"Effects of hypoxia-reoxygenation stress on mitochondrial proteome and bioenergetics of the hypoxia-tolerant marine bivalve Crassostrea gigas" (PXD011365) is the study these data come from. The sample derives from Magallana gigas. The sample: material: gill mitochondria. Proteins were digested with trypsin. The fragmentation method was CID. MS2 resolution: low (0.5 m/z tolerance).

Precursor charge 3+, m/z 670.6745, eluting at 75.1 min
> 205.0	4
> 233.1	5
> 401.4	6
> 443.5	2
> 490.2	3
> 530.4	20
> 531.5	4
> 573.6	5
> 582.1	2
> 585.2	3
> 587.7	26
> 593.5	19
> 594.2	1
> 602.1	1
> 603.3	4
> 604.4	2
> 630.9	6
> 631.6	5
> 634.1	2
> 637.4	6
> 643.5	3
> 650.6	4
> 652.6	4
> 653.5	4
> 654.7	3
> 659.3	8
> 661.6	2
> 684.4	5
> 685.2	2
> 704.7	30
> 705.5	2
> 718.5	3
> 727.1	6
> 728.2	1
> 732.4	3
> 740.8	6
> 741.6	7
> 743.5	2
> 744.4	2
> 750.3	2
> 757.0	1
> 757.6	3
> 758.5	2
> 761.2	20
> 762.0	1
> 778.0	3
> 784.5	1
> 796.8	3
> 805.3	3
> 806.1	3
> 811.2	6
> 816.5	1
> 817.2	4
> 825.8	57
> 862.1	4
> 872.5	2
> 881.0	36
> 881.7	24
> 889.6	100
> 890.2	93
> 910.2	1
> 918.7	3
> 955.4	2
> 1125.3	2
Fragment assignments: 889.6 = y14++, 825.8 = y13++, 881.0 = y14-H2O++ or y14-NH3++, 704.7 = y11++, 587.7 = y14-H2O+++, 761.2 = y12++, 530.4 = y4, 593.5 = y14+++, 630.9 = y10++, 401.4 = y3, 573.6 = y9++, 233.1 = b2, 684.4 = b11++, 603.3 = b5, 531.5 = y4 isotope, 862.1 = b14++, 205.0 = a2, 757.6 = y6, 918.7 = b15++, 490.2 = b4, 643.5 = y5, 805.3 = b13++, 443.5 = y7++, 750.3 = b6, 758.5 = y6 isotope, 604.4 = b5 isotope
Possible identities:
1) TMQEIFDMEKNIELLR [confident]
Modifications: none
Calculated monoisotopic mass: 2008.9962 Da
Bonds covered: 13 of 15
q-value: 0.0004
Observed mass: 2009.002 Da